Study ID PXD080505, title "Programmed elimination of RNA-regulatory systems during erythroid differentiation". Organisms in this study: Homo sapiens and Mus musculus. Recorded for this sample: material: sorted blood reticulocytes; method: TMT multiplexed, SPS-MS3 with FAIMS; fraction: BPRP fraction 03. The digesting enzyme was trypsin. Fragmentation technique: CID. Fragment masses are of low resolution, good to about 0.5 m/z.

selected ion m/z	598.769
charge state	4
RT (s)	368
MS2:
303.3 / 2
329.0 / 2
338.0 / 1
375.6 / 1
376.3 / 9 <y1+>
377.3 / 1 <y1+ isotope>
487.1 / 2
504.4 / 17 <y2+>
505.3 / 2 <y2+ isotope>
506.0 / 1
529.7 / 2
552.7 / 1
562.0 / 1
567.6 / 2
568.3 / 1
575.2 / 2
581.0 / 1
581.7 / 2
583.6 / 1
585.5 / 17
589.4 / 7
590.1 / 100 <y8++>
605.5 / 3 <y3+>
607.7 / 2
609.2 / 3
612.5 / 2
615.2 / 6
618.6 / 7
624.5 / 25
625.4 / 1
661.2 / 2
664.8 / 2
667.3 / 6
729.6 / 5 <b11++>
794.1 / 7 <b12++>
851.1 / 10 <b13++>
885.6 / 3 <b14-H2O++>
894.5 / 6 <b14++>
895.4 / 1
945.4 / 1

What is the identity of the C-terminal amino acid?
K = lysine.

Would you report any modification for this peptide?
Yes; a TMT 6/10/11-plex tag on the N-terminus and a TMT 6/10/11-plex tag on K17.

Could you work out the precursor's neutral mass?
Mass (neutral) 2391.047 Da, computed as (m/z − 1.00728) × 4.

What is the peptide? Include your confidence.
(tmt)-DDDSGDHDQNEENSTQK(tmt) - very high

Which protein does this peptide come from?
Eukaryotic translation initiation factor 4E type 2 (EIF4E2, O60573, Homo sapiens), residues 10 to 26 (shared; other genes: 1).

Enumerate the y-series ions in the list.
y1, y2, y3 and y8.